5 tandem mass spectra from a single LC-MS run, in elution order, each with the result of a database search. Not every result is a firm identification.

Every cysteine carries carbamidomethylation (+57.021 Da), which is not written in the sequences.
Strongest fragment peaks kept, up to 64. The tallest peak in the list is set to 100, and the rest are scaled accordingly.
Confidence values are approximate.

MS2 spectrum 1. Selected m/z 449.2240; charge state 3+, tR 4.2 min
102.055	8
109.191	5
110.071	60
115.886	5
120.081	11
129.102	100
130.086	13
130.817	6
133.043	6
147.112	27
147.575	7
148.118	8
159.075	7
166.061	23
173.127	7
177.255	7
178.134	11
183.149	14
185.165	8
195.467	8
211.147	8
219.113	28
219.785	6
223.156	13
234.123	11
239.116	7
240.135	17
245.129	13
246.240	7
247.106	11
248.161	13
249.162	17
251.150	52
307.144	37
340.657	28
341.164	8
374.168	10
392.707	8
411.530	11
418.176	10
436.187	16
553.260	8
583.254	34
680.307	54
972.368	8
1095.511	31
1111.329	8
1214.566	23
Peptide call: IHTGEKPFECK, probability 0.80; or LHTGEKPFECK, probability 0.20
Neutral mass: 1344.650 Da
Matched peaks for the leading candidate:
* 147.112 = y1
* 307.144 = y2
* 436.187 = y3
* 583.254 = y4
* 680.307 = y5
* 340.657 = y5 2+
* 1095.511 = y9
* 411.530 = y10 3+
* 251.150 = b2
* 129.102 = y1-H2O
* 130.086 = y1-NH3
* 418.176 = y3-H2O
* 1214.566 = y10-H2O
* 223.156 = a2
* 159.075 = TG internal
* 239.116 = HT internal
* 245.129 = PF internal
* 374.168 = PFE internal
* 102.055 = imm(E)
* 110.071 = imm(H)
* 120.081 = imm(F)
* 133.043 = imm(C(cam))
* 148.118 = y1 isotope

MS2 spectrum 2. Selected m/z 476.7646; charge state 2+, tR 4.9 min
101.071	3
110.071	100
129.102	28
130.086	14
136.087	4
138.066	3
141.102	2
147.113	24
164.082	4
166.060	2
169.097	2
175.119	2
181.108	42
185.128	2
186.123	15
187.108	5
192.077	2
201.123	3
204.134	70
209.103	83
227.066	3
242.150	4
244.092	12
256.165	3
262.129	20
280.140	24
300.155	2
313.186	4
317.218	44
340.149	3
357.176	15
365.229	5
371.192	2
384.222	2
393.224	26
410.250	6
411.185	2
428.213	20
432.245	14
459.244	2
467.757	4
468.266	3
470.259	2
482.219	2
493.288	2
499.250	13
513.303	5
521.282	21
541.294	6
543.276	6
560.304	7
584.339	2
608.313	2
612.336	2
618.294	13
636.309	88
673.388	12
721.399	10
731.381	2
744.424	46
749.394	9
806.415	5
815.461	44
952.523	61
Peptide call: HAALQDIGK, probability 0.99
Elemental formula: C41H69N13O13; Precursor error: +0.9 ppm; Neutral mass: 951.515 Da
Matched peaks:
* 147.113 = y1
* 204.134 = y2
* 317.218 = y3
* 432.245 = y4
* 560.304 = y5
* 673.388 = y6
* 744.424 = y7
* 815.461 = y8
* 209.103 = b2
* 280.140 = b3
* 393.224 = b4
* 521.282 = b5
* 636.309 = b6
* 749.394 = b7
* 806.415 = b8
* 129.102 = y1-H2O
* 130.086 = y1-NH3
* 186.123 = y2-H2O
* 187.108 = y2-NH3
* 543.276 = y5-NH3
* 262.129 = b3-H2O
* 618.294 = b6-H2O
* 731.381 = b7-H2O
* 181.108 = a2
* 365.229 = a4
* 493.288 = a5
* 608.313 = a6
* 721.399 = a7
* 467.757 = precursor-H2O 2+
* 952.523 = precursor
* 185.128 = AL internal
* 242.150 = LQ internal
* 244.092 = QD internal
* 256.165 = AAL internal
* 313.186 = ALQ internal
* 357.176 = LQD internal
* 384.222 = AALQ internal
* 428.213 = ALQD internal
* 470.259 = LQDI internal
* 101.071 = imm(Q)
* 110.071 = imm(H)

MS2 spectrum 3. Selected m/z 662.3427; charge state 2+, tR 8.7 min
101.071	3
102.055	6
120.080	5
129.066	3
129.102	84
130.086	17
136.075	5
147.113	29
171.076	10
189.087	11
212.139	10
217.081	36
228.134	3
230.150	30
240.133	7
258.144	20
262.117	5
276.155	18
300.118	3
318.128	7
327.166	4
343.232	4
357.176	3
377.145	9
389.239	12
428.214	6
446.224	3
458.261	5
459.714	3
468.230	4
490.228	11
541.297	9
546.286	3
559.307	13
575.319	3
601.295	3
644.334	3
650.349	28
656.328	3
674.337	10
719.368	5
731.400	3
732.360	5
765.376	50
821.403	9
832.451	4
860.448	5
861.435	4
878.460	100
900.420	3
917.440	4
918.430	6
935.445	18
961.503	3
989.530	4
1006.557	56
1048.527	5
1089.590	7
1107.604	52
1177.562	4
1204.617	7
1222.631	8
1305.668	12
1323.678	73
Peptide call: TDTKLDFNLEK, probability 0.99
Elemental formula: C58H94N14O21; Precursor error: -0.7 ppm; Neutral mass: 1322.671 Da
Matched peaks:
* 147.113 = y1
* 276.155 = y2
* 389.239 = y3
* 650.349 = y5
* 765.376 = y6
* 878.460 = y7
* 1006.557 = y8
* 1107.604 = y9
* 1222.631 = y10
* 217.081 = b2
* 318.128 = b3
* 446.224 = b4
* 559.307 = b5
* 674.337 = b6
* 821.403 = b7
* 935.445 = b8
* 468.230 = b8 2+
* 1048.527 = b9
* 1177.562 = b10
* 129.102 = y1-H2O
* 130.086 = y1-NH3
* 258.144 = y2-H2O
* 860.448 = y7-H2O
* 861.435 = y7-NH3
* 989.530 = y8-NH3
* 1089.590 = y9-H2O
* 1204.617 = y10-H2O
* 300.118 = b3-H2O
* 428.214 = b4-H2O
* 541.297 = b5-H2O
* 656.328 = b6-H2O
* 917.440 = b8-H2O
* 459.714 = b8-NH3 2+
* 189.087 = a2
* 1323.678 = precursor
* 212.139 = TK-H2O internal
* 228.134 = NL internal
* 230.150 = TK internal
* 262.117 = FN internal
* 343.232 = TKL internal
* 357.176 = NLE internal
* 377.145 = DFN internal
* 458.261 = DTKL internal
* 490.228 = LDFN internal
* 102.055 = imm(E)
* 120.080 = imm(F)

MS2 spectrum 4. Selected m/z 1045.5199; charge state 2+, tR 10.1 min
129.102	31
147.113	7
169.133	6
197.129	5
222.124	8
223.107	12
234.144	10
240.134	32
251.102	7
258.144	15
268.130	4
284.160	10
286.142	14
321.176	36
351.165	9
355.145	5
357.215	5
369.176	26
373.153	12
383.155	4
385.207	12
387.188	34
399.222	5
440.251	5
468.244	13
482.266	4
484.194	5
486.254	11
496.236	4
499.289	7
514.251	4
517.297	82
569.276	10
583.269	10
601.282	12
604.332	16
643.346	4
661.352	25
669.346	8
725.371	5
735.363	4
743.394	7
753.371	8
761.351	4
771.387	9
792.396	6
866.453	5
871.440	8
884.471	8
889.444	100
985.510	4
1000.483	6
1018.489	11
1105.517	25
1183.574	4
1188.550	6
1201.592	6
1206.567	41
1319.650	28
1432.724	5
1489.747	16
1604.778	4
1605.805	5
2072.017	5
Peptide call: EKEVDGLLTSEPMGSPVSSK, probability 0.99
Elemental formula: C88H148N22O34S; Precursor error: +0.2 ppm; Neutral mass: 2089.025 Da
Matched peaks:
* 147.113 = y1
* 234.144 = y2
* 321.176 = y3
* 517.297 = y5
* 604.332 = y6
* 661.352 = y7
* 792.396 = y8
* 889.444 = y9
* 1018.489 = y10
* 1105.517 = y11
* 1206.567 = y12
* 1319.650 = y13
* 1432.724 = y14
* 1489.747 = y15
* 1604.778 = y16
* 258.144 = b2
* 387.188 = b3
* 486.254 = b4
* 601.282 = b5
* 771.387 = b7
* 884.471 = b8
* 985.510 = b9
* 1201.592 = b11
* 129.102 = y1-H2O
* 499.289 = y5-H2O
* 643.346 = y7-H2O
* 871.440 = y9-H2O
* 1000.483 = y10-H2O
* 1188.550 = y12-H2O
* 240.134 = b2-H2O
* 369.176 = b3-H2O
* 468.244 = b4-H2O
* 583.269 = b5-H2O
* 753.371 = b7-H2O
* 866.453 = b8-H2O
* 1183.574 = b11-H2O
* 743.394 = a7
* 169.133 = PV-CO internal
* 197.129 = PV internal
* 284.160 = SPV internal
* 286.142 = DGL internal
* 357.215 = KEV internal
* 373.153 = PMGS internal
* 385.207 = VDGL internal
* 399.222 = DGLL internal
* 569.276 = PMGSPV internal

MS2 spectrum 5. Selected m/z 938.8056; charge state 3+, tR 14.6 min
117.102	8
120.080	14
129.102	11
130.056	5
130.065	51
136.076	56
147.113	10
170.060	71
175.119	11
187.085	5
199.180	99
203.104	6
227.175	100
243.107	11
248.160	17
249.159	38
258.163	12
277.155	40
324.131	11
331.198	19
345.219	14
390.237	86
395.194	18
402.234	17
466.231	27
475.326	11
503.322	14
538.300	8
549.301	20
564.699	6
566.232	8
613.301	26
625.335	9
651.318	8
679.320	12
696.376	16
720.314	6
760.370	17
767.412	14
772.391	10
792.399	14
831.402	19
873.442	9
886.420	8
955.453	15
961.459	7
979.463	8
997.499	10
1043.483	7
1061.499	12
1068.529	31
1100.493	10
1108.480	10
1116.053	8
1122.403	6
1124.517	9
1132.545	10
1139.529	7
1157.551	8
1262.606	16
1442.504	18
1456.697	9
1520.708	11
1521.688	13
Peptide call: ILYLINQGEHLGTTEATEAFFAM(+15.99)TK, probability 0.99
Elemental formula: C127H196N30O40S; Precursor error: +0.1 ppm; Neutral mass: 2813.395 Da
Matched peaks:
* 147.113 = y1
* 248.160 = y2
* 395.194 = y3
* 466.231 = y4
* 613.301 = y5
* 760.370 = y6
* 831.402 = y7
* 1061.499 = y9
* 1132.545 = y10
* 1520.708 = y14
* 227.175 = b2
* 390.237 = b3
* 503.322 = b4
* 129.102 = y1-H2O
* 331.198 = y3-CH4SO
* 402.234 = y4-CH4SO
* 549.301 = y5-CH4SO
* 767.412 = y7-CH4SO
* 997.499 = y9-CH4SO
* 1043.483 = y9-H2O
* 1068.529 = y10-CH4SO
* 1456.697 = y14-CH4SO
* 199.180 = a2
* 475.326 = a4
* 203.104 = TT internal
* 243.107 = NQ internal
* 249.159 = LY-CO internal
* 277.155 = LY internal
* 324.131 = GEH internal
* 120.080 = imm(F)
* 136.076 = imm(Y)

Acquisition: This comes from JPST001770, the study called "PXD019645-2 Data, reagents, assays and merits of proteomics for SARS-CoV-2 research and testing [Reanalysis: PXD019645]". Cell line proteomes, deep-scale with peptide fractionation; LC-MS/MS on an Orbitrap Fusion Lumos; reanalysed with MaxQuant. Digestion: trypsin. Mass spectrometer: Orbitrap Fusion Lumos.